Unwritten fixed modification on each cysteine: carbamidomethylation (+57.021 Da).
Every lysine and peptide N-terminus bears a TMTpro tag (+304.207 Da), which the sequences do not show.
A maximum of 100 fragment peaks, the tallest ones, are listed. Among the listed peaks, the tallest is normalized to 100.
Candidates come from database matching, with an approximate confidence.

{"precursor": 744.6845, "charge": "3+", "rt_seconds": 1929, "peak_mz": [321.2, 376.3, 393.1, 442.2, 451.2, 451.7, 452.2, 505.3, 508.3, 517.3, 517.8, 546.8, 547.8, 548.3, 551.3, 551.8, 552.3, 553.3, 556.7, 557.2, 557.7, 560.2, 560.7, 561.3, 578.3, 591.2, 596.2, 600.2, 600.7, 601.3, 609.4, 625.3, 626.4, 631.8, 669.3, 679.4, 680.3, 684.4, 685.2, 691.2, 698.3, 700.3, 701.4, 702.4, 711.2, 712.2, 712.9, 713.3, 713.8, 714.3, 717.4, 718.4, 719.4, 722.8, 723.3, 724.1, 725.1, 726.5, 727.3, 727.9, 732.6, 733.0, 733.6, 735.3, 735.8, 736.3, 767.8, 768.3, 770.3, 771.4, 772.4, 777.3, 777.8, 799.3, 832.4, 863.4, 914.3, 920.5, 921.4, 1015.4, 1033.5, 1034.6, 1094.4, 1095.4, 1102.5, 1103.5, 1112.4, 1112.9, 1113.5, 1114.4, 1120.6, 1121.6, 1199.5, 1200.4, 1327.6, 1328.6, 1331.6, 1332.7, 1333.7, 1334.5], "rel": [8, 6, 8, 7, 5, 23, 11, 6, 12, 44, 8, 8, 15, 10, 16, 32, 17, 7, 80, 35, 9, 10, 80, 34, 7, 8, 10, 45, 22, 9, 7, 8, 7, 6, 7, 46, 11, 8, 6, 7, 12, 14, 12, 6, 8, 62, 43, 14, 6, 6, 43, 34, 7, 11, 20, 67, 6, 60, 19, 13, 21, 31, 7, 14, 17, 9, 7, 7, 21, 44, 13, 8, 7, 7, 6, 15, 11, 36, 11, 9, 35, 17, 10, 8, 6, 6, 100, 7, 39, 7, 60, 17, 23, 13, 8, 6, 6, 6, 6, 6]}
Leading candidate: ASDTPSGLSPTDTM[Oxidation]GTAM[Oxidation]R (very strong)
Modified residues: oxidation on M14 and oxidation on M18
Mass error: -2.4 ppm
Intensity explained: 43%
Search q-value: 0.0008
Precursor neutral mass: 2231.032 Da
Order not fixed by the main ion series: S2-D3, P5-S6, G7-L8, G15-T16, A17-R19
Peak annotations:
- 393.1: y3 +AM[Oxidation]R
- 551.3: y5 +GT
- 698.3: y6 +M[Oxidation]
- 799.3: y7 +T
- 914.3: y8 +D
- 1015.4: y9 +T
- 508.3: y9^2+
- 1112.4: y10 +P
- 556.7: y10^2+
- 1199.5: y11 +S
- 600.2: y11^2+
- 777.3: y15^2+
- 376.3: b1 +A
- 578.3: b3 +SD
- 679.4: b4 +T
- 863.4: b6 +PS
- 1033.5: b8 +GL
- 1120.6: b9 +S
- 560.7: b9^2+
- 609.4: b10^2+ +P
- 717.4: b12^2+ +TD
- 767.8: b13^2+ +T
- 1094.4: y10-18
- 547.8: y10-18^2+
- 1102.5: b9-18
- 551.8: b9-18^2+
- 832.4: b14-18^2+
- 920.5: b7 or b16^2+
- 1034.6: b8 isotope
- 1121.6: b9 isotope
- 1200.4: y11 isotope

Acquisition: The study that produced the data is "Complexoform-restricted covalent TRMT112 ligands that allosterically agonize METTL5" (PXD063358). The biological source of the sample is Homo sapiens. Recorded for this sample: strain: Ramos; material: cells; extract: streptavidin enrichment of probe-labelled proteins (protein-directed ABPP); method: TMT multiplex, MS3, Orbitrap; multiplexed conditions: DMSO or competitors FWG-1A, FWG-1B, FWG-2A, FWG-2B (50 µM, 3 h) followed by alkyne probes FWG-3A, FWG-3B, FWG-4A, FWG-4B (10 µM, 1 h); fraction: 04. Proteolysis: trypsin. The experiment used CID for fragmentation. The fragment scans are low resolution (about ±0.5 m/z).